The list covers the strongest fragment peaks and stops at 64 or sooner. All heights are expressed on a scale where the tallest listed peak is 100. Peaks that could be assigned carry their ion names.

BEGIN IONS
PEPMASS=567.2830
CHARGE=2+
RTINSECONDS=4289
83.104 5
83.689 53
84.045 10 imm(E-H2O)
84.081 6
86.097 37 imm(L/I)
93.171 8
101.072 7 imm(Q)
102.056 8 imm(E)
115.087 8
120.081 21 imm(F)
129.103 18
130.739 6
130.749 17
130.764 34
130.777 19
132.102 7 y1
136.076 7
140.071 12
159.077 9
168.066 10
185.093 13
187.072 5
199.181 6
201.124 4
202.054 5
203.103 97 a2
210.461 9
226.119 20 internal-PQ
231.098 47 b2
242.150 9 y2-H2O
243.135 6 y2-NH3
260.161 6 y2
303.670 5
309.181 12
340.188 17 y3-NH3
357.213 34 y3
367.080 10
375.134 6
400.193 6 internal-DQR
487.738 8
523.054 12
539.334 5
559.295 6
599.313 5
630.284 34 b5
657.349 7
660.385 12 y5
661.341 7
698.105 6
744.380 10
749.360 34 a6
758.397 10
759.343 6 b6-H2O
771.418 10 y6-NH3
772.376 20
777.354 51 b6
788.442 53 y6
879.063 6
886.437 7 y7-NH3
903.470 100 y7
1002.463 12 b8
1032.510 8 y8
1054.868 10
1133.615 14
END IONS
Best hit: TEDQRFPQL - near certain, 99%
PTMs: none
Chemical formula: C49H76N14O17
Calculated mass: 1132.5513 Da
Error: +0.1 ppm
Intensity explained: 62%
Bond coverage: 8 of 8
Species: Homo sapiens
Precursor neutral mass: 1132.551 Da
Order not shown by the fragments: none

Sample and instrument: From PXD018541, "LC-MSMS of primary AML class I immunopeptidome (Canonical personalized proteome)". The sample under study is from Homo sapiens. Measurement was carried out with no protease digestion. Which instrument? Q Exactive HF.